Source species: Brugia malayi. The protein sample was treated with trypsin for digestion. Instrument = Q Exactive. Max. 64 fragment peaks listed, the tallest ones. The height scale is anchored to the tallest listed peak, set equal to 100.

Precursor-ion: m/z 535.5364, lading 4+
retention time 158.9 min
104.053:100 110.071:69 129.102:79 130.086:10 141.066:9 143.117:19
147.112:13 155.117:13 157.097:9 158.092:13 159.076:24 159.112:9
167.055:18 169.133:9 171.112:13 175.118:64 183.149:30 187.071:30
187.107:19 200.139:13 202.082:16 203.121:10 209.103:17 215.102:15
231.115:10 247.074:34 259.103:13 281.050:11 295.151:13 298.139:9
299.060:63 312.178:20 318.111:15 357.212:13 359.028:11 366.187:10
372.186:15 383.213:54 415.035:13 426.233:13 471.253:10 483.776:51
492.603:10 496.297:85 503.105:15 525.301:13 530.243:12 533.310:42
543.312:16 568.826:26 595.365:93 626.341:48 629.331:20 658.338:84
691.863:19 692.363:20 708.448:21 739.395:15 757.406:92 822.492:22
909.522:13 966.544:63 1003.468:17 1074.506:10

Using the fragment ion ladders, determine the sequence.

Precursor m/z = 535.5364, charge = 4+, neutral mass = 2138.116 Da.

In the y series, reading runs from the C-terminus and begins at water plus a proton (19.018):
y1 175.118: +156.100 = R
y2 312.178: +137.060 = H
y3 383.213: +71.035 = A
y4 496.297: +113.084 = L/I
y5 595.365: +99.068 = V
y6 708.448: +113.083 = L/I
y7 822.492: +114.044 = N
y8 909.522: +87.030 = S
y9 966.544: +57.022 = G
Taking the last y ion from MH+ leaves 1172.58 = a gap of unknown composition

b ladder as read from the N-terminus, with a proton (1.007) as the base:
b 357.212: +356.205 = a gap of unknown composition
b 543.312: +186.100 = a gap that fits S + V (order open)
b 658.338: +115.026 = D
b 757.406: +99.068 = V
b 1003.468: +246.062 = a gap that fits D + M (order open)
b 1074.506: +71.038 = A

b 1074.506 plus y 966.544 differs from the neutral mass plus two protons by 99.08 = V

Result: {356.205}{186.100}DV{246.062}AVGSNLVLAHR, incomplete where a mass is shown. L stands for leucine or isoleucine, which have the same mass.

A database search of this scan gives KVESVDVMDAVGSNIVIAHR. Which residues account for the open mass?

KVE weighs 356.206, for the gap of 356.205.
SV weighs 186.100, for the gap of 186.100.
MD weighs 246.067, for the gap of 246.062.
Total: 2138.115 Da calculated, 2138.116 Da from the precursor.

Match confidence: almost certain
Ion assignments: 104.053 imm. M, 110.071 imm. H, 129.102 internal-VG-CO, 143.117 internal-AV-CO, 157.097 internal-VG, 158.092 y1-NH3, 159.076 internal-DA-CO, 159.112 internal-SV-CO, 171.112 internal-AV, 175.118 y1, 187.071 internal-DA, 187.107 internal-SV, 202.082 internal-SN, 203.121 internal-VM-CO, 209.103 internal-AH, 215.102 internal-VD, 231.115 internal-VM, 247.074 internal-MD, 259.103 internal-GSN, 295.151 y2-NH3, 312.178 y2, 318.111 internal-MDA, 357.212 b3, 366.187 y3-NH3, 372.186 internal-GSNI, 383.213 y3, 426.233 b4-H2O, 483.776 y9^2, 496.297 y4, 525.301 b5-H2O, 533.310 y10^2, 543.312 b5, 568.826 y11^2, 595.365 y5, 626.341 y12^2, 658.338 b6, 691.863 y13^2, 692.363 y13^2 13C, 708.448 y6, 739.395 b7-H2O, 757.406 b7, 822.492 y7, 909.522 y8, 966.544 y9, 1003.468 b9, 1074.506 b10